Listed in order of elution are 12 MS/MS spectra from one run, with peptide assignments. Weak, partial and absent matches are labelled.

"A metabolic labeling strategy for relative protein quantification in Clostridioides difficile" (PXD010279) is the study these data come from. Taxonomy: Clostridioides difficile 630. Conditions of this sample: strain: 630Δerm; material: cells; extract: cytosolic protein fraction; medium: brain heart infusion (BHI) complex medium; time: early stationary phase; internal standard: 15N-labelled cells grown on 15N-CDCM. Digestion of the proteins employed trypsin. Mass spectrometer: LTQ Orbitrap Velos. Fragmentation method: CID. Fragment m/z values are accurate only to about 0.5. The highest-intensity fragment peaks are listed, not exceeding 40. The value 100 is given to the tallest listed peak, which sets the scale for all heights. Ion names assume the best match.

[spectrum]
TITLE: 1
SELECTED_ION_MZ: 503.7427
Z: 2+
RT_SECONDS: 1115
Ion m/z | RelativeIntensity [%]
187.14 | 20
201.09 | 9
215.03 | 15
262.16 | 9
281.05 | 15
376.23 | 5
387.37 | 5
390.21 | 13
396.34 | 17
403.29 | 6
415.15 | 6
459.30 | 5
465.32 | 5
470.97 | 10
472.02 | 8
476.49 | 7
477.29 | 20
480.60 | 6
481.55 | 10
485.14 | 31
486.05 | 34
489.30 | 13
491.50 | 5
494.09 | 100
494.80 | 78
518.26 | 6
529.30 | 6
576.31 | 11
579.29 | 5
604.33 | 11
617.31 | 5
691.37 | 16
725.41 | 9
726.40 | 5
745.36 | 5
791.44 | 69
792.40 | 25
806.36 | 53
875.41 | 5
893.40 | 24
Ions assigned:
y2: 262.16
y3: 390.21
y4: 489.30
y5: 604.33
y6: 691.37
y7: 806.36
y8: 893.40
b2: 201.09
b4: 403.29
b5: 518.26
b6: 617.31
b7: 745.36
y8-H2O: 875.41
precursor-H2O 2+: 494.80
Possible sequences:
1. ISN(deam)SDVQSR 0.99
Precursor mass error: -1.8 ppm
Bonds covered: 7 of 8
From protein: Aspartate--tRNA ligase (aspS, Q183H4)

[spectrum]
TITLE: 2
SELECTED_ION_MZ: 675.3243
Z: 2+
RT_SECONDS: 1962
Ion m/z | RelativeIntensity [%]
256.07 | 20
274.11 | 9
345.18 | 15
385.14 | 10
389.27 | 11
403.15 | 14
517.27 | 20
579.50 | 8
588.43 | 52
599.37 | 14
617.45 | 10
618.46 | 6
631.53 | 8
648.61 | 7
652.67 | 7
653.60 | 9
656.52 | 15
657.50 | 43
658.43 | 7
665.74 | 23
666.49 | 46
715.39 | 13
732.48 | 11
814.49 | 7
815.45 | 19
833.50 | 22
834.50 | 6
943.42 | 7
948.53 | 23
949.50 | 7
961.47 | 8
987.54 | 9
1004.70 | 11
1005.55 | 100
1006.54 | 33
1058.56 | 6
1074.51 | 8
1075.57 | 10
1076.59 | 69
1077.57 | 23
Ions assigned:
y3: 389.27
y5: 617.45
y6: 732.48
y7: 833.50
y8: 948.53
y9: 1005.55
y10: 1076.59
y11 2+: 588.43
b3: 274.11
b4: 345.18
b6: 517.27
b10: 961.47
b11: 1074.51
y5-H2O: 599.37
y7-H2O: 815.45
y9-H2O: 987.54
y10-H2O: 1058.56
y11-H2O 2+: 579.50
b3-H2O: 256.07
b10-H2O: 943.42
b8-H2O or y6-NH3: 715.39
precursor-H2O 2+: 666.49
y8 iso1: 949.50
y9 iso1: 1006.54
y10 iso1: 1077.57
Possible sequences:
1. SSVAGN(deam)TDEVIEK 0.98
Precursor mass error: -1.3 ppm
Bonds covered: 9 of 12
From protein: Pyruvate kinase (pyk, Q180P2)

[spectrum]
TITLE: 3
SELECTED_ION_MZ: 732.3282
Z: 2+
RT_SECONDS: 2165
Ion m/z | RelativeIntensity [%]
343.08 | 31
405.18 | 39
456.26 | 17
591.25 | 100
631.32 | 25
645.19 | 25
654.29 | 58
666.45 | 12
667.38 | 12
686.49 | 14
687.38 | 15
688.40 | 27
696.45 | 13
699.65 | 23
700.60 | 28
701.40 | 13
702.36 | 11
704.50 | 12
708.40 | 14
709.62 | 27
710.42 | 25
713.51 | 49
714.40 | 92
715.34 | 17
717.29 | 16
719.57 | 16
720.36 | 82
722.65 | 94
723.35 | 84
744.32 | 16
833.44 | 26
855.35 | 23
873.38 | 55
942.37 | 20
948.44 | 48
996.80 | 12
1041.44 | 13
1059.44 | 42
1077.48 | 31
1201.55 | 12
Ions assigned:
y3: 405.18
y5: 591.25
y6: 720.36
y7: 833.44
y8: 948.44
y9: 1077.48
y11 2+: 654.29
b6: 631.32
b7: 744.32
b8: 873.38
b10: 1059.44
b8-H2O: 855.35
b10-H2O: 1041.44
precursor-H2O 2+: 723.35
Possible sequences:
1. GVTEEDLEN(deam)ATER 0.95
Precursor mass error: -0.3 ppm
Bonds covered: 7 of 12
From protein: Radical SAM-superfamily protein (CD630_11580, Q18B18)

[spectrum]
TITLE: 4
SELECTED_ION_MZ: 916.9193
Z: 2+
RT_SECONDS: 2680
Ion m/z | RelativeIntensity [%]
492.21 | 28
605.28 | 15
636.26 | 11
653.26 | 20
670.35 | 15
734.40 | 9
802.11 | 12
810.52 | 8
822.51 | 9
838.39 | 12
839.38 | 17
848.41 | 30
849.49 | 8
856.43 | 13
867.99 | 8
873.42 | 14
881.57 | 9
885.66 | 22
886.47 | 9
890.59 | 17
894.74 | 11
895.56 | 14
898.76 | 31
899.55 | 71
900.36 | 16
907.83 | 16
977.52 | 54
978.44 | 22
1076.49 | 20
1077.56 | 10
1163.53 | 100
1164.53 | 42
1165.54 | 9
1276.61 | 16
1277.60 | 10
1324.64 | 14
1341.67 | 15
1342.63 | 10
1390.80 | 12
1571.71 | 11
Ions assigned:
y4: 492.21
y5: 605.28
y6: 734.40
y7: 848.41
y8: 977.52
y9: 1076.49
y10: 1163.53
y11: 1276.61
y12: 1390.80
y14 2+: 810.52
b6: 670.35
b8: 856.43
b12: 1341.67
b14: 1571.71
b6-NH3: 653.26
b8-H2O: 838.39
b8-NH3: 839.38
b12-NH3: 1324.64
precursor-H2O 2+: 907.83
y7 iso1: 849.49
y8 iso1: 978.44
y9 iso1: 1077.56
y10 iso1: 1164.53
y11 iso1: 1277.60
b12 iso1: 1342.63
Possible sequences:
1. VNNDNISVENELN(deam)DSR 0.95
Precursor mass error: +3.1 ppm
Bonds covered: 11 of 15
From protein: Trehalose-6-phosphate hydrolase (treA, Q184S7)

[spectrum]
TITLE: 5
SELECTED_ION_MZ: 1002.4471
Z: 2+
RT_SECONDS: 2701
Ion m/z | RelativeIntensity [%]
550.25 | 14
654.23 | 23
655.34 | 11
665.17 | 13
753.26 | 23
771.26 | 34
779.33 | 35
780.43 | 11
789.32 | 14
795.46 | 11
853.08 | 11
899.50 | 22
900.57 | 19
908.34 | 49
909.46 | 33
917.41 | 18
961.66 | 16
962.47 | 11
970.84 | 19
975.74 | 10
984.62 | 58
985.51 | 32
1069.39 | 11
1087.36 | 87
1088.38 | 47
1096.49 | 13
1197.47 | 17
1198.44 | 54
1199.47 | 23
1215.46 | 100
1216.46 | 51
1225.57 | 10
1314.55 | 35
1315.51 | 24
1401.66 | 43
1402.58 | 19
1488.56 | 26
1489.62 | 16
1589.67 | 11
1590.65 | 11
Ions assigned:
y8: 1087.36
y9: 1215.46
y10: 1314.55
y11: 1401.66
y12: 1488.56
y13: 1589.67
y14 2+: 853.08
b8: 789.32
b9: 917.41
y8-H2O: 1069.39
y9-H2O: 1197.47
y9-NH3: 1198.44
b8-H2O: 771.26
b9-H2O: 899.50
y13 2+ or y6: 795.46
y8 iso1: 1088.38
y9-NH3 iso1: 1199.47
y9 iso1: 1216.46
y10 iso1: 1315.51
y11 iso1: 1402.58
y12 iso1: 1489.62
y13 iso1: 1590.65
Possible sequences:
1. VSIDTSSVQYENDDLM(diox)R 0.80

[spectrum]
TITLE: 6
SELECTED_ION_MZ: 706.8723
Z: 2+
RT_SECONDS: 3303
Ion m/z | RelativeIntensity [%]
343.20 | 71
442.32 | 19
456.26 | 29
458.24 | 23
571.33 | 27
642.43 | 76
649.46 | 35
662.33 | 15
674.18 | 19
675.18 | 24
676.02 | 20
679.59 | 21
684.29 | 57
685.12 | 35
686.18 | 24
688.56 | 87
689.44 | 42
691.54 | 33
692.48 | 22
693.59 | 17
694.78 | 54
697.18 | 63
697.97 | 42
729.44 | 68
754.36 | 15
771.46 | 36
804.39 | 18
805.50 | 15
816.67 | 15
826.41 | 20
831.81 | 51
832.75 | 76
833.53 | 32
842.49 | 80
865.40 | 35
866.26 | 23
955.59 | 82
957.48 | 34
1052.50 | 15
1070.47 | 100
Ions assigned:
y3: 343.20
y4: 456.26
y6: 642.43
y7: 729.44
y8: 842.49
y9: 955.59
y12 2+: 649.46
b4: 458.24
b5: 571.33
b6: 684.29
b7: 771.46
b9: 957.48
b10: 1070.47
b7-NH3: 754.36
b10-H2O: 1052.50
Possible sequences:
1. N(deam)NEVILSGEIPAR 0.65
2. NN(deam)EVILSGEIPAR 0.35
The fragments leave the site open.
From protein: Tetracycline resistance protein Tn5397 (tetM, Q188V1)

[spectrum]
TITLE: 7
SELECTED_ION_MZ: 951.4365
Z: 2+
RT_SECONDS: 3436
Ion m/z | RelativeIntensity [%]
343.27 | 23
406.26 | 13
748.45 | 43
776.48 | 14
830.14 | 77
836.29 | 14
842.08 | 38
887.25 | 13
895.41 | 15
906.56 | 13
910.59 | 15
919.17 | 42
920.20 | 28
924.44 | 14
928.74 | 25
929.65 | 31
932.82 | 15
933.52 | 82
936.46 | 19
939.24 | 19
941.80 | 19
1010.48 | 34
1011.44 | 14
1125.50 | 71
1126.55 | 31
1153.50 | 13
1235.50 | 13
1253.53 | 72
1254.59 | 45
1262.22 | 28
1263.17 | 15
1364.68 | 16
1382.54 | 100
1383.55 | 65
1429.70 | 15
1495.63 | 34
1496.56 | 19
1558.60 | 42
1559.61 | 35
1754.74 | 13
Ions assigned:
y3: 343.27
y7: 895.41
y8: 1010.48
y9: 1125.50
y10: 1253.53
y11: 1382.54
y12: 1495.63
y13 2+: 830.14
b3: 406.26
b6: 776.48
b9: 1153.50
b11: 1429.70
b12: 1558.60
b14: 1754.74
y10-H2O: 1235.50
y6 or y12 2+: 748.45
precursor-H2O 2+: 941.80
y8 iso1: 1011.44
y9 iso1: 1126.55
y10 iso1: 1254.59
y11 iso1: 1383.55
y12 iso1: 1496.56
b12 iso1: 1559.61
Possible sequences:
1. ELYIEQDDFM(ox)EEPVK with an M+1 precursor 0.99
Bonds covered: 11 of 14
From protein: Glutamine--tRNA ligase (glnS, Q188C8)

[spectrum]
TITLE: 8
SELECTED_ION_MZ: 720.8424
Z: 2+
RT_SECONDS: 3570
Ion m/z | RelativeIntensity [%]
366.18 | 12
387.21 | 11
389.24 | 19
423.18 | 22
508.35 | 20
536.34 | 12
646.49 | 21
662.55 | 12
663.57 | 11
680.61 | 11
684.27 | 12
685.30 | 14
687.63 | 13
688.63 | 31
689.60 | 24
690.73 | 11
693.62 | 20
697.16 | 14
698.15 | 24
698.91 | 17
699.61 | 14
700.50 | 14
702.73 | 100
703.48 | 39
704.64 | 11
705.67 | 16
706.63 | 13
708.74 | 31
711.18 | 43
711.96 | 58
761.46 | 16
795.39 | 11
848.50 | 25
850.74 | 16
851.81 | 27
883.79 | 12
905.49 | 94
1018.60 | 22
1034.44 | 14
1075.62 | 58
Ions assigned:
y4: 389.24
y7: 646.49
y8: 761.46
y9: 848.50
y10: 905.49
y11: 1018.60
y12: 1075.62
b2: 366.18
b3: 423.18
b4: 536.34
b7: 795.39
b10-H2O: 1034.44
a4: 508.35
precursor-H2O 2+: 711.96
Possible sequences:
1. FW(diox)GLGSDGTVGANK 0.85
Precursor mass error: +1.5 ppm
Bonds covered: 7 of 13
From protein: Pyruvate:ferredoxin oxidoreductase (pfo, Q183B6)

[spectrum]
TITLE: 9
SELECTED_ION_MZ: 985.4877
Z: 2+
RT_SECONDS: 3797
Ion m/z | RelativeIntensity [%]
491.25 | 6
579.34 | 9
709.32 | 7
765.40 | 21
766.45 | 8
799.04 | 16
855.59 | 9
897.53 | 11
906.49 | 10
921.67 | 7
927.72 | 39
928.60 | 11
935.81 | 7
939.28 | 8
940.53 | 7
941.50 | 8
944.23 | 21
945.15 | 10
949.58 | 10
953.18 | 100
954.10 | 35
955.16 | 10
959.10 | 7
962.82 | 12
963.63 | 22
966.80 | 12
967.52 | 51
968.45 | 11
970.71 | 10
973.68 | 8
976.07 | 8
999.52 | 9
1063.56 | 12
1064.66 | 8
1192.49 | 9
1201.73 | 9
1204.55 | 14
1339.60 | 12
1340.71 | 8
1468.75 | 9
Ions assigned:
y5: 579.34
y7: 765.40
y9: 949.58
y10: 1063.56
y11: 1192.49
y12: 1339.60
y13: 1468.75
y14 2+: 799.04
y15 2+: 855.59
y17 2+: 927.72
b8: 906.49
b11: 1204.55
precursor-H2O 2+: 976.07
y7 iso1: 766.45
y10 iso1: 1064.66
y12 iso1: 1340.71
Possible sequences:
1. DGSIKEFENAISVM(ox)DVAK with an M+1 precursor 0.99
Bonds covered: 10 of 17
From protein: Threonine--tRNA ligase (thrS, Q189B8)

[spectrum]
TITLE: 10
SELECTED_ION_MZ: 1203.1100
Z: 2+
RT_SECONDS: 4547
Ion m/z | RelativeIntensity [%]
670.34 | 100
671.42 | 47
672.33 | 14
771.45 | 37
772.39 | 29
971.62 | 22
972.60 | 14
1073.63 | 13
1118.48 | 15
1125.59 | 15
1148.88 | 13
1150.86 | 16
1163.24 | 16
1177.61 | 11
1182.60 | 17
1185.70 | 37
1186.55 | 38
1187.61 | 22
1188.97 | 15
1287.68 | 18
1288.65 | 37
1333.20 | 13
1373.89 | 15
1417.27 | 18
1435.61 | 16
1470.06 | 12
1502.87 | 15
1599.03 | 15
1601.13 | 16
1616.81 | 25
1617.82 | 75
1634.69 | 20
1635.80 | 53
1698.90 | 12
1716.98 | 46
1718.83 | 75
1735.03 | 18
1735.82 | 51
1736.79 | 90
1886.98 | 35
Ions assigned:
y6: 670.34
y7: 771.45
y9: 971.62
y11: 1187.61
y12: 1288.65
y14: 1502.87
y15: 1617.82
y16: 1716.98
y18: 1886.98
b16: 1634.69
b17: 1735.82
y16-H2O: 1698.90
b16-H2O: 1616.81
b17-NH3: 1718.83
y6 iso1: 671.42
y9 iso1: 972.60
Possible sequences:
1. NGFTVGIVDDVTN(deam)TSLTPSEPIK 0.30

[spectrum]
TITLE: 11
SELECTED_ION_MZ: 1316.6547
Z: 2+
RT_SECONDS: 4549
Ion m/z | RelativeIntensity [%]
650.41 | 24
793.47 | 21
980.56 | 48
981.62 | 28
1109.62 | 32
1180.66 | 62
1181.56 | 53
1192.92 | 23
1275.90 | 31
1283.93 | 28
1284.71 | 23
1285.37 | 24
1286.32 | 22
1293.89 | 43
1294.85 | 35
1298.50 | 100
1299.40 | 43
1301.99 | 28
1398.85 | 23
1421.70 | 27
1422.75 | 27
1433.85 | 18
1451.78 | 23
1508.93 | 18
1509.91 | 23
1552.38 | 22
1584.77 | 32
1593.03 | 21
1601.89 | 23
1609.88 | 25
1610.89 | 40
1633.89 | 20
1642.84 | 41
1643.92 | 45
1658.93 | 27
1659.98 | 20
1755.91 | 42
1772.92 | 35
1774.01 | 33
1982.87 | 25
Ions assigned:
y6: 650.41
y10: 980.56
y11: 1109.62
y12: 1180.66
y13: 1293.89
y15: 1421.70
y16: 1508.93
y17: 1609.88
y18: 1772.92
b14: 1451.78
y18-NH3: 1755.91
b14-H2O: 1433.85
b16-H2O: 1633.89
y10 iso1: 981.62
y12 iso1: 1181.56
y13 iso1: 1294.85
y15 iso1: 1422.75
y18 iso1: 1774.01
Possible sequences:
1. TTLTESLLYTSGAIAESGSVDTGTTR with an M+1 precursor 0.90
Bonds covered: 9 of 25
From protein: Tetracycline resistance protein Tn5397 (tetM, Q188V1)

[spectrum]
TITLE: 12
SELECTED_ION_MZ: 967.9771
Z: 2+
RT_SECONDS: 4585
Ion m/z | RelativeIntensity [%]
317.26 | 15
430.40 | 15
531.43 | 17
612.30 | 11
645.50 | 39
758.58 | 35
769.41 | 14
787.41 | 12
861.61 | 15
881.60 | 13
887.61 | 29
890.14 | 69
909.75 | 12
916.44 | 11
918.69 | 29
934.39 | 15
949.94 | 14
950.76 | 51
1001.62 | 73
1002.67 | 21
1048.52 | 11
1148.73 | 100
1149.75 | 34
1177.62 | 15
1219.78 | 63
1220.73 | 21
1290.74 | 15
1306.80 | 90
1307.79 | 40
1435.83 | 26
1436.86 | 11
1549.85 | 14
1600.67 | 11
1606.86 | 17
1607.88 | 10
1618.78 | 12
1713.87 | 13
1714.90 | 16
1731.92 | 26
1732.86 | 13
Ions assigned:
y3: 317.26
y4: 430.40
y5: 531.43
y6: 645.50
y7: 758.58
y8: 887.61
y9: 1001.62
y10: 1148.73
y11: 1219.78
y12: 1306.80
y13: 1435.83
y14: 1549.85
y15: 1606.86
y16 2+: 861.61
y17 2+: 890.14
y18 2+: 918.69
b9: 787.41
b10: 934.39
b11: 1048.52
b12: 1177.62
b13: 1290.74
b16: 1618.78
b17: 1731.92
y18-H2O 2+: 909.75
b7-NH3: 612.30
b9-H2O: 769.41
b10-H2O: 916.44
b17-H2O: 1713.87
b17-NH3: 1714.90
y9 iso1: 1002.67
y10 iso1: 1149.75
y11 iso1: 1220.73
y12 iso1: 1307.79
y13 iso1: 1436.86
y15 iso1: 1607.88
b17 iso1: 1732.86
Possible sequences:
1. VGGN(deam)GNESAFNELNTLLGK 0.90
Precursor mass error: +0.8 ppm
Bonds covered: 17 of 18
From protein: Cell surface protein cwp84 (cwp84, Q183M1)